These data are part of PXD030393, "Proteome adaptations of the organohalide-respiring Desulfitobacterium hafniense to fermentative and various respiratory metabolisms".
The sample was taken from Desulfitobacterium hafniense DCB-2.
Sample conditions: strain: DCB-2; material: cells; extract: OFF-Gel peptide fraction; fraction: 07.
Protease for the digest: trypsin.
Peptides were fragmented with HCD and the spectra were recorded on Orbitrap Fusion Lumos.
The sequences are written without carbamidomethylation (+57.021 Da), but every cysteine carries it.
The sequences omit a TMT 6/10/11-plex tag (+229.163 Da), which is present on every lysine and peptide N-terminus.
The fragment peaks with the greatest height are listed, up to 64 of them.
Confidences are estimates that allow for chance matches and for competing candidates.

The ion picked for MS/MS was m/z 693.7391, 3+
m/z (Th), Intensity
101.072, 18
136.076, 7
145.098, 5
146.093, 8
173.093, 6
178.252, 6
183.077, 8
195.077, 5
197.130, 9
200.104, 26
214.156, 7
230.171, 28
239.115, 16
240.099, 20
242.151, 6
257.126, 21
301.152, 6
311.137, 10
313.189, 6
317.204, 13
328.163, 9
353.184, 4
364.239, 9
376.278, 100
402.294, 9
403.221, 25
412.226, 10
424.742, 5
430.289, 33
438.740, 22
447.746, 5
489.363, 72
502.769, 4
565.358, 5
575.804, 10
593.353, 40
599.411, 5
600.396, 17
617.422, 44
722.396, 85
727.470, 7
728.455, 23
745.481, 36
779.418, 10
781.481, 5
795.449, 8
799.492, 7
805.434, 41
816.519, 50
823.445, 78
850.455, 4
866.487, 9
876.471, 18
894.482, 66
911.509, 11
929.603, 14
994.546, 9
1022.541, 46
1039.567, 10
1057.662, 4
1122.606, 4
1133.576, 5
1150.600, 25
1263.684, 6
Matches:
1. SIYETAQQLAQQIK (confidence 99%)
Modifications: only the fixed ones; Elemental formula: C87[13C]8H157N21[15N]2O28; Explained intensity: 83%; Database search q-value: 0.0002; Taxon: Desulfitobacterium hafniense; Observed mass: 2078.195 Da; Residues the ladder does not order: none
Annotation: 101.072 imm(Q), 136.076 imm(Y), 145.098 TA-CO internal, 173.093 TA internal, 200.104 AQ internal, 214.156 QL-CO internal, 230.171 intact tag, 242.151 QL internal, 257.126 QQ internal, 301.152 TAQ internal, 313.189 QLA internal, 317.204 b1, 328.163 AQQ internal, 376.278 y1, 402.294 a2, 430.289 b2, 489.363 y2, 565.358 a3, 593.353 b3, 599.411 y3-H2O, 600.396 y3-NH3, 617.422 y3, 722.396 b4, 727.470 y4-H2O, 728.455 y4-NH3, 745.481 y4, 795.449 a5, 799.492 y5-NH3, 805.434 b5-H2O, 816.519 y5, 823.445 b5, 866.487 a6, 876.471 b6-H2O, 894.482 b6, 929.603 y6, 994.546 a7, 1022.541 b7, 1057.662 y7, 1122.606 a8, 1133.576 b8-NH3, 1150.600 b8, 1263.684 b9